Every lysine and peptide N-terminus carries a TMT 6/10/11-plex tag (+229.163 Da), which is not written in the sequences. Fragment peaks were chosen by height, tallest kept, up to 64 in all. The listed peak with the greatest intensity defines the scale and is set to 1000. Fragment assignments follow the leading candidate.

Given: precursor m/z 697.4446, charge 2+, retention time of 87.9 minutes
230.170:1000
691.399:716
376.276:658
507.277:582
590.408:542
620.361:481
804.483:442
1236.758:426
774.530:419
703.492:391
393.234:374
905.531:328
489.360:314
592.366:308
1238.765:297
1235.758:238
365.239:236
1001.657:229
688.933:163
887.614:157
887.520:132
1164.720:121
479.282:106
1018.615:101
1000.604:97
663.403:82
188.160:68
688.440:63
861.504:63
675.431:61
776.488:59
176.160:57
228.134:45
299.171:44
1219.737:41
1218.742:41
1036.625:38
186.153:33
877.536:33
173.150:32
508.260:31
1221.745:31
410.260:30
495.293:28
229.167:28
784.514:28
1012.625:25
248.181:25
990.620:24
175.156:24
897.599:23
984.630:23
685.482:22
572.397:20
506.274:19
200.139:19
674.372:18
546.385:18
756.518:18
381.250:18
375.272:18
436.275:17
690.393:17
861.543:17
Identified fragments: 200.14 [internal NL-CO], 228.13 [internal NL], 230.17 [tag ion], 299.17 [internal NLA], 365.24 [a1], 376.28 [y1], 393.23 [b1], 479.28 [a2], 489.36 [y2], 507.28 [b2], 572.40 [y3-H2O], 590.41 [y3], 592.37 [a3], 620.36 [b3], 663.40 [a4], 674.37 [b4-NH3], 685.48 [y4-H2O], 688.44 [parent-H2O(2+)], 688.93 [parent-NH3(2+)], 691.40 [b4], 703.49 [y4], 756.52 [y5-H2O], 774.53 [y5], 776.49 [a5], 804.48 [b5], 877.54 [a6], 887.52 [b6-H2O], 887.61 [y6], 905.53 [b6], 984.63 [y7-NH3], 990.62 [a7], 1000.60 [b7-H2O], 1001.66 [y7], 1018.62 [b7]
Proposed sequence: YNLALTIK
Confidence: 99%
Mods: only the fixed ones
Formula: C60[13C]8H114N12[15N]2O16
Mass error: +0.0 ppm
Explained intensity: 81%
Bonds covered: 7 of 7
Source protein: Probable galactose-1-phosphate uridylyltransferase (Galt, Q9VMA2)
Residues: 252-259
Species: Drosophila melanogaster
Residues whose order the peaks leave open: none

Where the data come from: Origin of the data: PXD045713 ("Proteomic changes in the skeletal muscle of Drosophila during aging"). The sample was taken from Drosophila melanogaster. The sample: run type: fraction series; strain: w1118; material: thorax (skeletal muscle), male; mixed conditions: age 1 week and 8 weeks; fraction: 13. Digestion was done with trypsin. MS/MS on Orbitrap Fusion, fragmentation by HCD.